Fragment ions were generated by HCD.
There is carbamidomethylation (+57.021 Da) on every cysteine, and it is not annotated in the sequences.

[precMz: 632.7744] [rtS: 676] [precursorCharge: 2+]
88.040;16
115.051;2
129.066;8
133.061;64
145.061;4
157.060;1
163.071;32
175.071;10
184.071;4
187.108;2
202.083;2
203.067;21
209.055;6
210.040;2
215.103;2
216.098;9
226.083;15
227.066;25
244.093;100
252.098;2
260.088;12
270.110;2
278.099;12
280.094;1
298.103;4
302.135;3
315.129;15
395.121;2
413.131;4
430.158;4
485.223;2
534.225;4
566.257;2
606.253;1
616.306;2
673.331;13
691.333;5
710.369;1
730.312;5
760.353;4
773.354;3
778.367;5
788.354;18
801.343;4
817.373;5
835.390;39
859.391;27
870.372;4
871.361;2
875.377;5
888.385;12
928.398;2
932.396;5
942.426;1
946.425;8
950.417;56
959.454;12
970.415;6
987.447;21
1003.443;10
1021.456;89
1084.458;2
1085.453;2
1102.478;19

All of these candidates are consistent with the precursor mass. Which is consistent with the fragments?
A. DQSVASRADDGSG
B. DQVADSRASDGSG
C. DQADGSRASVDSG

C, i.e. DQADGSRASVDSG.

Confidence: firm
Fragment annotation:
- a1, 88.040
- y2-18, 145.061
- y2, 163.071
- internal-DS-28, 175.071
- internal-SV, 187.108
- internal-DS, 203.067
- internal-VD, 215.103
- a2, 216.098
- b2-18, 226.083
- b2-17, 227.066
- b2, 244.093
- y3-18, 260.088
- y3, 278.099
- b3-17, 298.103
- internal-SVD, 302.135
- b3, 315.129
- b4-17, 413.131
- b4, 430.158
- b10-18^2, 485.223
- y12-18^2, 566.257
- y7-18, 673.331
- y7, 691.333
- b7, 730.312
- y8-18, 760.353
- a8, 773.354
- y8, 778.367
- b8, 801.343
- y9-18, 817.373
- y9, 835.390
- b9-18, 870.372
- b9-17, 871.361
- b9, 888.385
- y10, 950.417
- a10, 959.454
- b10-17, 970.415
- b10, 987.447
- y11-18, 1003.443
- y11, 1021.456
- b11-18, 1084.458
- b11-17, 1085.453
- b11, 1102.478